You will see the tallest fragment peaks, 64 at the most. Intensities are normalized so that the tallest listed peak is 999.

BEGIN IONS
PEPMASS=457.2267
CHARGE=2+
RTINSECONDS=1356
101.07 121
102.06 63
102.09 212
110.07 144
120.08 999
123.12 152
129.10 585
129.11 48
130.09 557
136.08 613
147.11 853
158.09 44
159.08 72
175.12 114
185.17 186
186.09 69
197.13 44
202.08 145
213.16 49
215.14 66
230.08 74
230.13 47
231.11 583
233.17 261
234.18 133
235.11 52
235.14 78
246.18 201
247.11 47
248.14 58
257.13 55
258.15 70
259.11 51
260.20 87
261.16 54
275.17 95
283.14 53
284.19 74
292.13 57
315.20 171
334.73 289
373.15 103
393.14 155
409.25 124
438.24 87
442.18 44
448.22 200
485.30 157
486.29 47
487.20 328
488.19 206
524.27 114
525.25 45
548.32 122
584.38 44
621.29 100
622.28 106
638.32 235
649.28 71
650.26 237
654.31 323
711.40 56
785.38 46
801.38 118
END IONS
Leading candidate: QFNDYVK (99%)
Modified residues: none; Chemical formula: C42H60N10O13; Matched intensity: 55%; Backbone bonds with an ion: 6 of 6; Neutral mass: 912.439 Da; Residues whose order the peaks leave open: none
Explained peaks: 101.07 = a1 | 120.08 = imm. F | 129.10 = y1-H2O | 130.09 = y1-NH3 | 136.08 = imm. Y | 147.11 = y1 | 202.08 = internal ND-CO | 230.08 = internal ND | 246.18 = y2 | 248.14 = a2 | 259.11 = b2-NH3 | 373.15 = b3-NH3 | 393.14 = internal NDY | 409.25 = y3 | 448.22 = precursor-H2O(2+) | 487.20 = b4-H2O | 524.27 = y4 | 621.29 = y5-NH3 | 638.32 = y5 | 650.26 = b5-H2O | 785.38 = y6

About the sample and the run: Taxon: Saccharomyces cerevisiae. Sample details: material: mitochondria; genotype: fmp40 deletion; method: Orbitrap Exploris 480, DDA positive mode. The digestion used trypsin. The fragments were produced by HCD.